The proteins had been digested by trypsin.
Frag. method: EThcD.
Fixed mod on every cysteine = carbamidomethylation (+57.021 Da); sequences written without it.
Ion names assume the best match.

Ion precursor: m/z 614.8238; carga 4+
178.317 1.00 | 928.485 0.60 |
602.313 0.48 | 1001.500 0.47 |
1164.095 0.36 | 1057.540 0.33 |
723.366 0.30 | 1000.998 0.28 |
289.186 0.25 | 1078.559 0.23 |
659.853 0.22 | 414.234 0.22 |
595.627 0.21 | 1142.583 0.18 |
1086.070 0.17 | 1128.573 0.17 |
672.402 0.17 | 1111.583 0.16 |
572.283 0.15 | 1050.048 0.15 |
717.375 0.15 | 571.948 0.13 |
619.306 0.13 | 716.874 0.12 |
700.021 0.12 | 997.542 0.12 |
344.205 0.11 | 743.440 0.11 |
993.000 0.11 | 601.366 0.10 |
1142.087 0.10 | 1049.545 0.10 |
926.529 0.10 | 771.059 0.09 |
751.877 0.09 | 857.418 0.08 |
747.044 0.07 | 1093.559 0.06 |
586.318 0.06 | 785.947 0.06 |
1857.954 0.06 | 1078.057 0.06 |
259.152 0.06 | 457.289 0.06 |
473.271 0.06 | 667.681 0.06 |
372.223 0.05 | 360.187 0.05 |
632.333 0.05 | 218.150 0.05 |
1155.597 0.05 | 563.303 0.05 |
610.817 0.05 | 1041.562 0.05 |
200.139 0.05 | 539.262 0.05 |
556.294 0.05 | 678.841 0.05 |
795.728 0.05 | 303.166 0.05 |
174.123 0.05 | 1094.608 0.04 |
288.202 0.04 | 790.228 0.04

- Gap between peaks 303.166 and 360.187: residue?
  The gap is 57.021, which matches glycine (G), residue mass 57.021.

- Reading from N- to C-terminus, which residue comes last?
  The residue is lysine (K).

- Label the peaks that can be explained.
  218.150 is y2; 289.186 is y3; 601.366 is y6; 672.402 is y7; 743.440 is y8; 372.223 is y8++; 586.318 is y12++; 659.853 is y13++; 716.874 is y14++; 667.681 is y19+++; 1086.070 is y21++; 344.205 is z4; 457.289 is z5; 928.485 is z18++; 993.000 is z19++; 1049.545 is z20++; 1078.057 is z21++; 1142.583 is z22++; 678.841 is b13++; 857.418 is b16++; 174.123 is c2; 303.166 is c3; 360.187 is c4; 473.271 is c5; 602.313 is c6; 414.234 is c8++; 926.529 is c9; 1041.562 is c10; 1155.597 is c11; 751.877 is c14++; 1000.998 is c19++; 1128.573 is c22++; 1164.095 is c23++; 200.139 is y2-H2O; 1142.087 is y22-NH3++; 717.375 is y14++ isotope; 1001.500 is c19++ isotope; 1050.048 is z20++ isotope

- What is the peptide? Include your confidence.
  #1 VGEGIEKPVDNFAEEVAAQLAAAK (confident)

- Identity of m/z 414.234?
  Identity of m/z 414.234: c8++ - the first 8 residues (VGEGIEKP), charge 2+.

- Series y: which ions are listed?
  y2, y3, y6, y7, y8, y12, y13, y14, y19 and y21.

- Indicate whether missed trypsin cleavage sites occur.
  Missed sites: 0.

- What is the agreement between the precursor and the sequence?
  Calculated m/z 614.8221 implies an error of +2.7 ppm.